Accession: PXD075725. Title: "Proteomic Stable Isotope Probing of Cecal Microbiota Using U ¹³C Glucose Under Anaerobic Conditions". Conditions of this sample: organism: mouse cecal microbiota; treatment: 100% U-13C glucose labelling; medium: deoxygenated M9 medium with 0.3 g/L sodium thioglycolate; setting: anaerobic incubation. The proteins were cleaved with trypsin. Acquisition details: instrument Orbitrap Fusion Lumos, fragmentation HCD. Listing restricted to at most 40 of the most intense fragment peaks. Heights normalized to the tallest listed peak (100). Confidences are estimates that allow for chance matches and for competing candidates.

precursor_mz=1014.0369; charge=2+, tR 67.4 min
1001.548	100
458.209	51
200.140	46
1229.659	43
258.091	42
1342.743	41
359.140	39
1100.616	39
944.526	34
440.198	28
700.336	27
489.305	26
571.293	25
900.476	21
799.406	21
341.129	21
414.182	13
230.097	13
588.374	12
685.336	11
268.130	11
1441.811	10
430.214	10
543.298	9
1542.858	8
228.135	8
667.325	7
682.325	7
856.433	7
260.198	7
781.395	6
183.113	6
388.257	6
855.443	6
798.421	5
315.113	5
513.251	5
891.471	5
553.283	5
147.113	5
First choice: NIPC[Carbamidomethyl]TVIEVGPC[Carbamidomethyl]VVTQIK, probability 95%
Formula: C88H151N23O27S2 | Precursor error: +0.1 ppm | Bonds covered: 13 of 17 | Residues the ladder does not order: N1-I2, P3-C4, P11-V13
Annotation: 147.113 y(1), 200.140 a(2), 228.135 b(2), 230.097 int(PC[Carbamidomethyl]-CO), 258.091 int(PC[Carbamidomethyl]), 260.198 y(2), 315.113 int(GPC[Carbamidomethyl]), 341.129 int(PC[Carbamidomethyl]T-H2O), 359.140 int(PC[Carbamidomethyl]T), 388.257 y(3), 414.182 int(VGPC[Carbamidomethyl]), 458.209 int(PC[Carbamidomethyl]TV), 489.305 y(4), 571.293 int(PC[Carbamidomethyl]TVI), 588.374 y(5), 667.325 b(6)-H2O, 685.336 b(6), 700.336 int(PC[Carbamidomethyl]TVIE), 781.395 b(7)-NH3, 798.421 b(7), 891.471 y(16)-H2O²⁺, 900.476 y(16)²⁺, 944.526 y(8), 1001.548 y(9), 1100.616 y(10), 1229.659 y(11), 1342.743 y(12), 1441.811 y(13), 1542.858 y(14)